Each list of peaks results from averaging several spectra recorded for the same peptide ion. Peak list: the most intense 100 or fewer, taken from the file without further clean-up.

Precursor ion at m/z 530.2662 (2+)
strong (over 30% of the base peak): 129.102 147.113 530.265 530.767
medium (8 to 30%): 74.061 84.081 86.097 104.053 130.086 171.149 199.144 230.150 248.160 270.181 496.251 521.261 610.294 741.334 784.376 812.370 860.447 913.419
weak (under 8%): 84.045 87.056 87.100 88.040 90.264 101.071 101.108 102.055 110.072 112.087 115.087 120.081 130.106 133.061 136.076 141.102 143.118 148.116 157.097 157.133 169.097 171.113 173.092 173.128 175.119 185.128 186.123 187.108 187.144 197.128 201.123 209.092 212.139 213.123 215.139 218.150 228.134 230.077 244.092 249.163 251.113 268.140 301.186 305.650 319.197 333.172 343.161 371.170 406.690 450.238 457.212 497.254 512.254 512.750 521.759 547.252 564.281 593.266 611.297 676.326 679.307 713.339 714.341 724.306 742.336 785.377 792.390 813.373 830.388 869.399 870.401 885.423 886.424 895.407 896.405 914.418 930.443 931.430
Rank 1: Q(-17.03)RLDNMATK [near certain, 99%]
Molecular formula: C43H74N14O15S; Monoisotopic mass: 1058.5179 Da; Order not fixed by the main ion series: Q1-R2
Marked peaks: 147.113 is y1 | 248.160 is y2 | 319.197 is y3 | 450.238 is y4 | 564.281 is y5 | 679.307 is y6 | 792.390 is y7 | 268.140 is b2 | 496.251 is b4 | 610.294 is b5 | 305.650 is b5^2+ | 741.334 is b6 | 371.170 is b6^2+ | 812.370 is b7 | 406.690 is b7^2+ | 913.419 is b8 | 457.212 is b8^2+ | 129.102 is y1-H2O | 130.086 is y1-NH3 | 230.150 is y2-H2O | 301.186 is y3-H2O | 547.252 is y5-NH3 | 251.113 is b2-NH3 | 593.266 is b5-NH3 | 724.306 is b6-NH3 | 895.407 is b8-H2O | 84.045 is a1 | 713.339 is a6 | 784.376 is a7 | 885.423 is a8 | 521.261 is precursor-H2O^2+ | 530.265 is precursor^2+ | 173.092 is int. AT | 230.077 is int. DN | 343.161 is int. LDN | 74.061 is immonium T | 84.081 is immonium K-NH3 | 86.097 is immonium L/I | 87.056 is immonium N | 88.040 is immonium D | 101.108 is immonium K | 104.053 is immonium M | 112.087 is immonium R-NH3 | 87.100 is immonium L/I isotope | 130.106 is y1-H2O isotope | 148.116 is y1 isotope | 249.163 is y2 isotope | 497.254 is b4 isotope | 521.759 is precursor-H2O^2+ isotope | 530.767 is precursor^2+ isotope | 611.297 is b5 isotope | 714.341 is a6 isotope | 742.336 is b6 isotope | 785.377 is a7 isotope | 813.373 is b7 isotope | 886.424 is a8 isotope | 896.405 is b8-H2O isotope | 914.418 is b8 isotope

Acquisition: This sample is of Escherichia coli origin. The fragments were produced by HCD.